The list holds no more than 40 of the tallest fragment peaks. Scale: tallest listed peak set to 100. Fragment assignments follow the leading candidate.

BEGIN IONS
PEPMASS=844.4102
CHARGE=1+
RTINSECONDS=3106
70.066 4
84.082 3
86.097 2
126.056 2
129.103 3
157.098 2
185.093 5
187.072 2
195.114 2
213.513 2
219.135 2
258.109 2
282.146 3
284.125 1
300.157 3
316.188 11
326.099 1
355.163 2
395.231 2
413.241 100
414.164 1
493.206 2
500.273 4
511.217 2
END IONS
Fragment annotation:
219.135: y2 +SL
316.188: y3 +P
413.241: y4 +P
500.273: y5 +S
187.072: b2 +GE
258.109: b3 +A
395.231: y4-H2O
414.164: b5-H2O
511.217: b6-H2O
157.098: SP-CO internal
185.093: SP internal
195.114: PP internal
282.146: SPP internal
70.066: imm P
86.097: imm L/I
Peptide: GEASSPPSL (80%); else EQSSPPLS (10%)
Precursor neutral mass: 843.403 Da

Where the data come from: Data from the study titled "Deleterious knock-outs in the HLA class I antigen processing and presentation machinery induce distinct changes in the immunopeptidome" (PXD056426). The sample derives from Homo sapiens. The study examines how knocking out single genes of the HLA class I antigen processing and presentation machinery (B2M, TAP1, TAP2, TAPBP, IRF2, PDIA3, ERAP1, GANAB, SPPL3, CANX, CALR) in isogenic HAP1 cells changes the presented immunopeptidome compared with wild type cells. Three biological replicates per clone were immunoprecipitated for HLA-I peptides and measured by DDA and DIA, alongside shotgun proteomics. The sample: strain: HAP1; material: cultured cells; extract: HLA class I immunopeptides (W6/32 immunoprecipitation). Sample preparation did not include digestion with a protease. Spectra from Q Exactive HF, fragmentation method HCD.